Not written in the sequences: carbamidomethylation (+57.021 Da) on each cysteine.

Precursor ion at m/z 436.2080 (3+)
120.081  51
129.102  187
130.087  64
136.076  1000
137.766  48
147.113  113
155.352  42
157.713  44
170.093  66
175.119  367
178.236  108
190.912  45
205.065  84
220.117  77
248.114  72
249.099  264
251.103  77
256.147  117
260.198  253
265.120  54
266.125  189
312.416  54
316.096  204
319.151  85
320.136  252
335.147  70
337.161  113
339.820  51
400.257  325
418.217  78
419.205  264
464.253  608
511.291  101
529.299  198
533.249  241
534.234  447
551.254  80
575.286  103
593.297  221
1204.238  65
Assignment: QHAVDYEGM[Oxidation]LK [0.99]
Modifications: oxidation on M9; Elemental formula: C56H87N15O19S; Theoretical neutral mass: 1305.6023 Da; Error: -0.1 ppm; Cleavages seen: 7 of 10; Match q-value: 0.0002; Protein: Splicing factor YJU2 (LOC113508139, A0A7E5X164); Position in protein: 164-174; Measured neutral mass: 1305.602 Da
Fragment assignments: 147.113 y(1) +K, 260.198 y(2) +L, 464.253 y(4) +GM[Oxidation], 593.297 y(5) +E, 266.125 b(2) +QH, 337.161 b(3) +A, 551.254 b(5) +VD, 129.102 y(1)-H2O, 130.087 y(1)-NH3, 400.257 y(4)-CH4SO, 529.299 y(5)-CH4SO, 575.286 y(5)-H2O, 248.114 b(2)-H2O, 249.099 b(2)-NH3, 319.151 b(3)-H2O, 320.136 b(3)-NH3, 418.217 b(4)-H2O, 419.205 b(4)-NH3, 533.249 b(5)-H2O, 534.234 b(5)-NH3, 205.065 internal GM[Oxidation], 136.076 imm. Y

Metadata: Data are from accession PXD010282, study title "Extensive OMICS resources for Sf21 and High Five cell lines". Species listed for the study: Spodoptera frugiperda and Trichoplusia ni. Sample details: strain: High Five; material: cells; extract: tryptic peptides, high pH reversed-phase prefractionated; method: MaxQuant Andromeda peak list, HCD FTMS. Proteins were digested with trypsin. Fragment m/z values are singly charged equivalents where a charge could be assigned, and as recorded otherwise.